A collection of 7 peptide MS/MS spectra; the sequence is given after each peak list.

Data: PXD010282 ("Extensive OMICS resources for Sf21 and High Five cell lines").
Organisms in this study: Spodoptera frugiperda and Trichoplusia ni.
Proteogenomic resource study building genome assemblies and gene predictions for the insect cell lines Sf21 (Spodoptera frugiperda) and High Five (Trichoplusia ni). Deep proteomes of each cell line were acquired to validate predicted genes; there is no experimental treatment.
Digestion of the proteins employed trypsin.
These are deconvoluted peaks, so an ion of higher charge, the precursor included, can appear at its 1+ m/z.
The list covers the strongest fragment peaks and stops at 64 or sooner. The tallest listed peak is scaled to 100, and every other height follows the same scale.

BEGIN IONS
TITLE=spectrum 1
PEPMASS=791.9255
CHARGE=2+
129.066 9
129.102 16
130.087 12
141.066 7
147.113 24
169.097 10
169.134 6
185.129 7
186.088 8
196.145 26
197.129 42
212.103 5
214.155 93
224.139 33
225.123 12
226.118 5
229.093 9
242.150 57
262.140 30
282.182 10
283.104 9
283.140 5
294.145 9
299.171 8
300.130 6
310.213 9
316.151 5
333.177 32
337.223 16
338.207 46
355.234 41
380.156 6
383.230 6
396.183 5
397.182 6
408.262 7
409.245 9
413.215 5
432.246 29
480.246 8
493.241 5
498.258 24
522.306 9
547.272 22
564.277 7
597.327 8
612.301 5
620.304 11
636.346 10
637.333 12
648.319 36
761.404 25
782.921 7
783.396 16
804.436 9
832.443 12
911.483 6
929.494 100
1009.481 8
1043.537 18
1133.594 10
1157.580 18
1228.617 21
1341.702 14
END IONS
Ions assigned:
147.113: y1
262.140: y2
333.177: y3
432.246: y4
547.272: y5
648.319: y6
761.404: y7
832.443: y8
929.494: y9
1043.537: y10
1157.580: y11
1228.617: y12
1341.702: y13
242.150: b2
355.234: b3
129.102: y1-H2O
130.087: y1-NH3
316.151: y3-NH3
911.483: y9-H2O
224.139: b2-H2O
225.123: b2-NH3
337.223: b3-H2O
338.207: b3-NH3
408.262: b4-H2O
409.245: b4-NH3
522.306: b5-H2O
636.346: b6-H2O
637.333: b6-NH3
804.436: b8-H2O
1133.594: b11-H2O
214.155: a2
782.921: precursor-H2O++
169.097: internal PA
185.129: internal LA
186.088: internal AN
212.103: internal NP
229.093: internal NN
282.182: internal PAL
283.140: internal NPA
299.171: internal LAN
300.130: internal ANN
383.230: internal PALT
397.182: internal ANNP
413.215: internal LANN
498.258: internal PALTD
597.327: internal PALTDV
Likeliest peptide: QLLANNPALTDVADK [almost certain]
Cleavages seen: 13 of 14
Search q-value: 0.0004
Residues whose order the peaks leave open: Q1-L2

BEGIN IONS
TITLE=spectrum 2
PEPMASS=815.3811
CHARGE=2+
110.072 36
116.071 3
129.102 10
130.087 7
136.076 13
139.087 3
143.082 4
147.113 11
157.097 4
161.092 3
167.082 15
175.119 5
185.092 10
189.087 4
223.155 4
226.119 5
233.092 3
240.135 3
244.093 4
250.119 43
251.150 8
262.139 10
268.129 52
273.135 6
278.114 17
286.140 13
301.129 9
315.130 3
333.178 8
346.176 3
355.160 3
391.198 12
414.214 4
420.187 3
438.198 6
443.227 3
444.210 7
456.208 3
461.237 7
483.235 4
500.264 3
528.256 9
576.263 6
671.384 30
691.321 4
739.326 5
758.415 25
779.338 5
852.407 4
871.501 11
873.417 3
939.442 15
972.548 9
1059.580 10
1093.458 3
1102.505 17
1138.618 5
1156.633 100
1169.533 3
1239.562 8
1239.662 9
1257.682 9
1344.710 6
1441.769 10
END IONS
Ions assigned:
147.113: y1
262.139: y2
333.178: y3
461.237: y4
576.263: y5
739.326: y6
852.407: y7
939.442: y8
1102.505: y9
1239.562: y10
278.114: b2
391.198: b3
528.256: b4
691.321: b5
1169.533: b9
129.102: y1-H2O
130.087: y1-NH3
443.227: y4-H2O
444.210: y4-NH3
250.119: a2
500.264: a4
315.130: internal DQA
414.214: internal YLH
110.072: immonium H
136.076: immonium Y
Likeliest peptide: NYLHYSLYDQADK [almost certain]
Cleavages seen: 11 of 12
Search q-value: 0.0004
Residues whose order the peaks leave open: N1-Y2

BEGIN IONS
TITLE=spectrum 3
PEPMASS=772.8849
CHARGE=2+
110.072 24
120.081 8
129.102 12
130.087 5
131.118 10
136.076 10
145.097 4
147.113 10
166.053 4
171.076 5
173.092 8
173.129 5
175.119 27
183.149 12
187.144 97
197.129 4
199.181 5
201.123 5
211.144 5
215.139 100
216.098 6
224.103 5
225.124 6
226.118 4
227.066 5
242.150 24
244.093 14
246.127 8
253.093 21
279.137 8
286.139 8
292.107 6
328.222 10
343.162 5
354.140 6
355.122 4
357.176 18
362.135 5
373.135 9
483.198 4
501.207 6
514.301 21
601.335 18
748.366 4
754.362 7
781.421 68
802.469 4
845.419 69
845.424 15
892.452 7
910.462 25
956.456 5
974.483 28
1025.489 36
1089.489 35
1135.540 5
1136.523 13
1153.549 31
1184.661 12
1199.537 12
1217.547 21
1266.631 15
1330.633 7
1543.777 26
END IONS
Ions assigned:
175.119: y1
514.301: y4
601.335: y5
748.366: y6
845.419: y7
1089.489: y9
1217.547: y10
1330.633: y11
215.139: b2
328.222: b3
781.421: y7-CH4SO
910.462: y8-CH4SO
956.456: y8-H2O
1025.489: y9-CH4SO
1153.549: y10-CH4SO
1199.537: y10-H2O
1266.631: y11-CH4SO
197.129: b2-H2O
187.144: a2
183.149: internal PL-CO
211.144: internal PL
216.098: internal QD-CO
242.150: internal IQ
244.093: internal QD
355.122: internal QDE-H2O
357.176: internal IQD
373.135: internal QDE
Likeliest peptide: TLIQDEPM[Oxidation]SPLER [almost certain]
Cleavages seen: 8 of 12
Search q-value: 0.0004
Residues whose order the peaks leave open: T1-L2, D5-E6, P10-E12

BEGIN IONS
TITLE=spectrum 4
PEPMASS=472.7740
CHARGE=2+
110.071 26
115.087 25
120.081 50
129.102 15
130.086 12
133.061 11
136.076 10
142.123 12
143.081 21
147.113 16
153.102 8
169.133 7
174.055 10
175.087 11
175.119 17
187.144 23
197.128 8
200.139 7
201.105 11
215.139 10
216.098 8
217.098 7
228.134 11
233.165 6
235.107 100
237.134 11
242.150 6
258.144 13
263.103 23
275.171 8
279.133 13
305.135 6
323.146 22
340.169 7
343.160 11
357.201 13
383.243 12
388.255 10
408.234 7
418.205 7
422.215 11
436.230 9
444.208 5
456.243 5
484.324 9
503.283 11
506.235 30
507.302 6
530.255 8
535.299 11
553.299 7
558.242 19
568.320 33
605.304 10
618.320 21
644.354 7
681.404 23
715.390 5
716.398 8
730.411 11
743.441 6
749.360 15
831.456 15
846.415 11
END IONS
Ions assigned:
147.113: y1
275.171: y2
388.255: y3
503.283: y4
730.411: y6
831.456: y7
215.139: b2
129.102: y1-H2O
130.086: y1-NH3
258.144: y2-NH3
197.128: b2-H2O
187.144: a2
Likeliest peptide: ITNIDLQK [almost certain]
Cleavages seen: 6 of 7
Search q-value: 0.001
Residues whose order the peaks leave open: N3-I4

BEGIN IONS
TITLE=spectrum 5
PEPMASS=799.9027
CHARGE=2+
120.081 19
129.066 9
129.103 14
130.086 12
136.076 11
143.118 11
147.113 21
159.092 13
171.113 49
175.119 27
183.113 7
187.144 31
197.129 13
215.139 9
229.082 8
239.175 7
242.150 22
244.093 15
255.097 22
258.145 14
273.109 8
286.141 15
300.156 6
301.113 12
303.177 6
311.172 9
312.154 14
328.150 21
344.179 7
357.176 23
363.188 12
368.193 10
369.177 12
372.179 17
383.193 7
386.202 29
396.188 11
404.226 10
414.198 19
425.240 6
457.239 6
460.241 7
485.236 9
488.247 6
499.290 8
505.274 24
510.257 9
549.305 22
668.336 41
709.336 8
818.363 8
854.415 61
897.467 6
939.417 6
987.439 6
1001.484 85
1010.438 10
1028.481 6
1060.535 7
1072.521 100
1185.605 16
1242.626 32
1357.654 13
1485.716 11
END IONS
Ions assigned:
175.119: y1
303.177: y2
404.226: y3
505.274: y4
668.336: y5
854.415: y6
1001.484: y7
1072.521: y8
1185.605: y9
1242.626: y10
1357.654: y11
1485.716: y13
171.113: b2
242.150: b3
357.176: b4
414.198: b5
488.247: y4-NH3
396.188: b5-H2O
143.118: a2
386.202: a5
129.066: internal GA
244.093: internal GAD
286.141: internal DGL
301.113: internal GADG
120.081: immonium F
136.076: immonium Y
159.092: immonium W
Likeliest peptide: IGADGLAFWYTTQR [almost certain]
Cleavages seen: 13 of 13
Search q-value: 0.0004
Residues whose order the peaks leave open: none

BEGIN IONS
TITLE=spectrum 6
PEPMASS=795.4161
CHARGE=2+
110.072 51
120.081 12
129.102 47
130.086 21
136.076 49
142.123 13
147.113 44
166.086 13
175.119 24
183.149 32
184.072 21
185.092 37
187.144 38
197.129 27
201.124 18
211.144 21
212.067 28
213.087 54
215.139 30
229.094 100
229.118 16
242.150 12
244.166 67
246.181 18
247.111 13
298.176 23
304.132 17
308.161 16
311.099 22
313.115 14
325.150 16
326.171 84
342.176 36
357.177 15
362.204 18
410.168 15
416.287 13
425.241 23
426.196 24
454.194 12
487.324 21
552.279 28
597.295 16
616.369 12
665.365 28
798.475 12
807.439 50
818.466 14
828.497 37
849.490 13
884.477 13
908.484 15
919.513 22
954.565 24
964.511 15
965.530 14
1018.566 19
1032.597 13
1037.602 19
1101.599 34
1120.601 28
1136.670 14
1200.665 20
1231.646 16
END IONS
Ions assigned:
147.113: y1
246.181: y2
416.287: y4
487.324: y5
616.369: y6
1018.566: y10
213.087: b2
326.171: b3
425.241: b4
129.102: y1-H2O
130.086: y1-NH3
798.475: y8-CH4SO
954.565: y10-CH4SO
1101.599: y11-CH4SO
1200.665: y12-CH4SO
308.161: b3-H2O
185.092: a2
298.176: a3
242.150: internal AGI
304.132: internal VM[Oxidation]G
357.177: internal VEAG
Likeliest peptide: DPIVM[Oxidation]GVM[Oxidation]VEAGIVK [almost certain]
Cleavages seen: 9 of 14
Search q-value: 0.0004
Residues whose order the peaks leave open: D1-P2, G6-V9, G12-I13

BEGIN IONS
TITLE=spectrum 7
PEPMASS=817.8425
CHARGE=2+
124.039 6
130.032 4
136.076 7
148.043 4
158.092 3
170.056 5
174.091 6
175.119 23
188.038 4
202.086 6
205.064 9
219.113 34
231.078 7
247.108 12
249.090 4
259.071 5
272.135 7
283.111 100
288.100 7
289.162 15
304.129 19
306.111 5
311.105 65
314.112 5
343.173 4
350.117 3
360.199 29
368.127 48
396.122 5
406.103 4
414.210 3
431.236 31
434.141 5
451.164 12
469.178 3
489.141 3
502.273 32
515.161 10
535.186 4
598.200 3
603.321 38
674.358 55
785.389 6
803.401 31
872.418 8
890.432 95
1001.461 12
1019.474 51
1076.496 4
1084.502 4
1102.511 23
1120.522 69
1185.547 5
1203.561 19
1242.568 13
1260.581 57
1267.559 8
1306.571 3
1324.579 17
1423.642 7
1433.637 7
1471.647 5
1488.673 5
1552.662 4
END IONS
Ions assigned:
175.119: y1
289.162: y2
360.199: y3
431.236: y4
502.273: y5
603.321: y6
674.358: y7
803.401: y8
890.432: y9
1019.474: y10
1120.522: y11
1267.559: y12
1324.579: y13
311.105: b2
368.127: b3
515.161: b4
158.092: y1-NH3
272.135: y2-NH3
343.173: y3-NH3
414.210: y4-NH3
785.389: y8-H2O
872.418: y9-H2O
1001.461: y10-H2O
1102.511: y11-H2O
1203.561: y12-CH4SO
1260.581: y13-CH4SO
1306.571: y13-H2O
1423.642: y14-CH4SO
247.108: b2-CH4SO
304.129: b3-CH4SO
350.117: b3-H2O
451.164: b4-CH4SO
598.200: b5-H2O
283.111: a2
205.064: internal GM[Oxidation]
231.078: internal M[Oxidation]T-H2O
249.090: internal M[Oxidation]T
288.100: internal GM[Oxidation]T-H2O
306.111: internal GM[Oxidation]T
469.178: internal YGM[Oxidation]T
136.076: immonium Y
Likeliest peptide: M[Oxidation]YGM[Oxidation]TESEATAAANR [almost certain]
Cleavages seen: 13 of 14
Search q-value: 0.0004
Residues whose order the peaks leave open: M1-Y2